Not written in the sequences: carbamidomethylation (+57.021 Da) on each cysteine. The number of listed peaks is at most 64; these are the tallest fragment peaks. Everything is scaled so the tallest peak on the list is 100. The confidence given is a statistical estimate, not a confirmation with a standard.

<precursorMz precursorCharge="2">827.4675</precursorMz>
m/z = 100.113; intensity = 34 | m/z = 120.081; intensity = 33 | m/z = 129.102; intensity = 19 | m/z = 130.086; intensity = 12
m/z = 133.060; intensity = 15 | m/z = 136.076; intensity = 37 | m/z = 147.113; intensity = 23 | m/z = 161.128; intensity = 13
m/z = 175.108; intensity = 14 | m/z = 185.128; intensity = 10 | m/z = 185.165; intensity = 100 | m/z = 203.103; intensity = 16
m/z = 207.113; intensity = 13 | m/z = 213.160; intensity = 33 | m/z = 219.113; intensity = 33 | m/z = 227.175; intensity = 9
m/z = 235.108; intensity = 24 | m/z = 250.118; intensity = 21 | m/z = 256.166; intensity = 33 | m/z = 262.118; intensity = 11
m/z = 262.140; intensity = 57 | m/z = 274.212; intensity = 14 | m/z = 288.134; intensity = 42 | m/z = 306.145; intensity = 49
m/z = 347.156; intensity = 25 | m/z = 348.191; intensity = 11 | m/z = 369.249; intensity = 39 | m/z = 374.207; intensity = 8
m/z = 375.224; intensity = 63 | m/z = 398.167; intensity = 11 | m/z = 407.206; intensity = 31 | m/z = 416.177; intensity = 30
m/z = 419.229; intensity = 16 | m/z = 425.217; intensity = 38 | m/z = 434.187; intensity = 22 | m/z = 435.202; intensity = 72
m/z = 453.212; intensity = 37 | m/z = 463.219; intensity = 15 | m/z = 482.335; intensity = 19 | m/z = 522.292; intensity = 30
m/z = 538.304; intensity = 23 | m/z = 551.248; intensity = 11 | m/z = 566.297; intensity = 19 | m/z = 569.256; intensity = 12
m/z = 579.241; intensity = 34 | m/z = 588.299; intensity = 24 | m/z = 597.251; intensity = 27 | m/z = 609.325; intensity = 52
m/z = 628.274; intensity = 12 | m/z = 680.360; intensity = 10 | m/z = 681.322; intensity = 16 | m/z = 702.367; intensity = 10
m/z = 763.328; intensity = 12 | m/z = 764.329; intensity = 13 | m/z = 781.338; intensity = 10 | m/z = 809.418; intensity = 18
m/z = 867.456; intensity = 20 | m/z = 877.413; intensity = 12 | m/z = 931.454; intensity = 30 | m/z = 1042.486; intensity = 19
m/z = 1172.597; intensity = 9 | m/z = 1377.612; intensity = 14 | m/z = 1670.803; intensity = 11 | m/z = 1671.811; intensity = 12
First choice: IAALLIQPVM[+15.9949]PESAGK
How sure: 90%
Calculated mass: 1652.9171 Da; Bond coverage: 7 of 15; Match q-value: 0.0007; From protein: Methionine--tRNA ligase (metG, P9WFU5); Protein positions: 458-473; Neutral mass: 1652.920 Da; Residues the ladder does not order: I1-A2, I6-Q7, P8-M10, P11-G15
Annotation: b4 at 369.249 | b3 at 256.166 | y9 at 931.454 | y6 at 588.299 | y1 at 147.113 | y9-CH4SO at 867.456 | b5 at 482.335 | y10-NH3 at 1042.486 | y1-H2O at 129.102 | y1-NH3 at 130.086 | b2 at 185.128 | y11 at 1172.597

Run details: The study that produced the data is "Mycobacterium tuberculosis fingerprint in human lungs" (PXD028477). The study covers Homo sapiens and Mycobacterium tuberculosis H37Rv. Sample details: material: exhaled breath condensate; extract: total protein, trypsin digest. The proteins were cleaved with trypsin. Spectra from Q Exactive HF-X.